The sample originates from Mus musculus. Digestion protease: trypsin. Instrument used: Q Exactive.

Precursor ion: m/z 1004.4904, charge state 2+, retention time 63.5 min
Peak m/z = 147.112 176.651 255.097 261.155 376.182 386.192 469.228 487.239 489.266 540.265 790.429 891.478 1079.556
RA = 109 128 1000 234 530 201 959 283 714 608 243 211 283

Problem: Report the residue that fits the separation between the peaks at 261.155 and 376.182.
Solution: Observed 115.027, residue mass 115.027, matched to aspartate (D).

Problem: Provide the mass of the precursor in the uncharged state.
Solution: Mass (neutral) 2006.966 Da, computed as (m/z − 1.00728) × 2.

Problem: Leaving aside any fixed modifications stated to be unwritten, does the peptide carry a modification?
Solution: Yes. Modification entry: acetylation on the N-terminus.

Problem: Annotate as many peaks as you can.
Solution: 147.11 (y(1) +K); 261.16 (y(2) +N); 376.18 (y(3) +D); 489.27 (y(4) +I); 790.43 (y(7) +TTV); 891.48 (y(8) +T); 1079.56 (y(10) +ST); 386.19 (b(3) +[+42.0106]-TEI); 487.24 (b(4) +T); 255.10 (b(2)-H2O); 469.23 (b(4)-H2O); 540.27 (b(5)-H2O)

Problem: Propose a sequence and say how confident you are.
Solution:
1. [+42.0106]-TEITAEGNASTTTTVIDNK | 99%

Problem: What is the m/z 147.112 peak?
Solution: At m/z 147.112 the ion is y(1), which denotes the last residue (K), charge 1+.

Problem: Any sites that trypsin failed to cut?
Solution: Zero missed sites.

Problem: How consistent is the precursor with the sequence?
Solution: +0.9 ppm, based on a calculated m/z of 1004.4895.

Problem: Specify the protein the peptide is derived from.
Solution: Triadin (Trdn, E9Q9K5), residues 2 to 20.